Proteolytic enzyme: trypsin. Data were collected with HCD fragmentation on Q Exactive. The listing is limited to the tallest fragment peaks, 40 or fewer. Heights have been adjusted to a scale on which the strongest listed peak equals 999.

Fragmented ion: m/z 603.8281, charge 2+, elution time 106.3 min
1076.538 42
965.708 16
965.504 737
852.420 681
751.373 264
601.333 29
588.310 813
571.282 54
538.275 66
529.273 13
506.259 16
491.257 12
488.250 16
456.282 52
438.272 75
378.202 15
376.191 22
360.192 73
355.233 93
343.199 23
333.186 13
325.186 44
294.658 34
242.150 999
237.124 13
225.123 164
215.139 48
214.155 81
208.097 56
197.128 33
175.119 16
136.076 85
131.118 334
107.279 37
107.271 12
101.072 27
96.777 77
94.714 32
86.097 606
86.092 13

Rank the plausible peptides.
1. LQITYPASTGR | very strong, 99%

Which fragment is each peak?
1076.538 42 [y10-NH3]
965.708 16 [unknown]
965.504 737 [y9]
852.420 681 [y8]
751.373 264 [y7]
601.333 29 [b5-H2O]
588.310 813 [y6]
571.282 54 [y6-NH3]
538.275 66 [y10-H2O(2+)]
529.273 13 [unknown]
506.259 16 [internal QITY]
491.257 12 [y5]
488.250 16 [unknown]
456.282 52 [b4]
438.272 75 [b4-H2O]
378.202 15 [internal ITY]
376.191 22 [y7(2+)]
360.192 73 [internal ITY-H2O]
355.233 93 [b3]
343.199 23 [internal QIT]
333.186 13 [y3]
325.186 44 [internal QIT-H2O]
294.658 34 [y6(2+)]
242.150 999 [b2]
237.124 13 [y5-H2O(2+)]
225.123 164 [b2-NH3]
215.139 48 [internal IT]
214.155 81 [a2]
208.097 56 [unknown]
197.128 33 [internal IT-H2O]
175.119 16 [y1]
136.076 85 [imm(Y)]
131.118 334 [unknown]
107.279 37 [unknown]
107.271 12 [unknown]
101.072 27 [imm(Q)]
96.777 77 [unknown]
94.714 32 [unknown]
86.097 606 [imm(L/I)]
86.092 13 [unknown]

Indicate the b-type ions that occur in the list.
b2, b3 and b4.